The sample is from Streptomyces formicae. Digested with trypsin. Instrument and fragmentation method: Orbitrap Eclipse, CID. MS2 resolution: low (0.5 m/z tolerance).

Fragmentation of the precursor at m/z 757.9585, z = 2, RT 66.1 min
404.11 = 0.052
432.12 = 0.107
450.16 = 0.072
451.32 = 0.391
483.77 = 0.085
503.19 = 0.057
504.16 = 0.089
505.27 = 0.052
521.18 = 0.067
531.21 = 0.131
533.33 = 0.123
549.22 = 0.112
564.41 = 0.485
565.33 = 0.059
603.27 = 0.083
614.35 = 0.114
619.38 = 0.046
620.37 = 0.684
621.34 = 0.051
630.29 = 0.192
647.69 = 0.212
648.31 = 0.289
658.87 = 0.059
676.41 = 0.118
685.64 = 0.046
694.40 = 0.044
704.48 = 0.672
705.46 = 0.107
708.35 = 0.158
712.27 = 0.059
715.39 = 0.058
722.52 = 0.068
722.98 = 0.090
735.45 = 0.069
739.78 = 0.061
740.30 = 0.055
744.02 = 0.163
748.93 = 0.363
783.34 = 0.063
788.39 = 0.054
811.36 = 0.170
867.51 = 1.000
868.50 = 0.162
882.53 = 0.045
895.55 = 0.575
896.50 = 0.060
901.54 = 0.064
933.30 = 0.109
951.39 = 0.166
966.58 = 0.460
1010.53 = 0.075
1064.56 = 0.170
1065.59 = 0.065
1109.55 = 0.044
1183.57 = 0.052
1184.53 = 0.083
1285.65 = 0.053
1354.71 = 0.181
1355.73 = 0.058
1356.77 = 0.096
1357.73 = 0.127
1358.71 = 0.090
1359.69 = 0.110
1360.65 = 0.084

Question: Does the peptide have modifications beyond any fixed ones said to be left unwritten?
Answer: Yes, the peptide bears a TMTpro tag on the N-terminus and a TMTpro tag on K8.

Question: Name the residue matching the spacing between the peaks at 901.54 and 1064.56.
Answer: Observed difference: 163.02. Matching residue: tyrosine (Y). Residue mass: 163.06.

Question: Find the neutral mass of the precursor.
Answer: 1513.902 Da, found by subtracting 1.00728 from the m/z and multiplying the difference by 2.

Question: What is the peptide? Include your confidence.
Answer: (tmtpro)-TVDPALYK(tmtpro) 99%

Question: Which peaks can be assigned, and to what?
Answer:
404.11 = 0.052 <unknown>
432.12 = 0.107 <unknown>
450.16 = 0.072 <unknown>
451.32 = 0.391 <y1+>
483.77 = 0.085 <unknown>
503.19 = 0.057 <unknown>
504.16 = 0.089 <unknown>
505.27 = 0.052 <unknown>
521.18 = 0.067 <unknown>
531.21 = 0.131 <unknown>
533.33 = 0.123 <unknown>
549.22 = 0.112 <unknown>
564.41 = 0.485 <unknown>
565.33 = 0.059 <unknown>
603.27 = 0.083 <unknown>
614.35 = 0.114 <y2+>
619.38 = 0.046 <unknown>
620.37 = 0.684 <b3+>
621.34 = 0.051 <b3+ M+1>
630.29 = 0.192 <unknown>
647.69 = 0.212 <unknown>
648.31 = 0.289 <unknown>
658.87 = 0.059 <unknown>
676.41 = 0.118 <unknown>
685.64 = 0.046 <unknown>
694.40 = 0.044 <unknown>
704.48 = 0.672 <unknown>
705.46 = 0.107 <unknown>
708.35 = 0.158 <unknown>
712.27 = 0.059 <unknown>
715.39 = 0.058 <unknown>
722.52 = 0.068 <unknown>
722.98 = 0.090 <unknown>
735.45 = 0.069 <unknown>
739.78 = 0.061 <unknown>
740.30 = 0.055 <unknown>
744.02 = 0.163 <unknown>
748.93 = 0.363 <precursor-H2O++>
783.34 = 0.063 <unknown>
788.39 = 0.054 <b5+>
811.36 = 0.170 <unknown>
867.51 = 1.000 <unknown>
868.50 = 0.162 <unknown>
882.53 = 0.045 <unknown>
895.55 = 0.575 <y5+>
896.50 = 0.060 <y5+ M+1>
901.54 = 0.064 <b6+>
933.30 = 0.109 <unknown>
951.39 = 0.166 <unknown>
966.58 = 0.460 <unknown>
1010.53 = 0.075 <y6+>
1064.56 = 0.170 <b7+>
1065.59 = 0.065 <b7+ M+1>
1109.55 = 0.044 <y7+>
1183.57 = 0.052 <unknown>
1184.53 = 0.083 <unknown>
1285.65 = 0.053 <unknown>
1354.71 = 0.181 <unknown>
1355.73 = 0.058 <unknown>
1356.77 = 0.096 <unknown>
1357.73 = 0.127 <unknown>
1358.71 = 0.090 <unknown>
1359.69 = 0.110 <unknown>
1360.65 = 0.084 <unknown>

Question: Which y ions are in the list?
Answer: y1, y2, y5, y6 and y7.

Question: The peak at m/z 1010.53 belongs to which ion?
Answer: The peak at m/z 1010.53 is assigned to y6+, which represents the last 6 residues (DPALYK), charge 1+.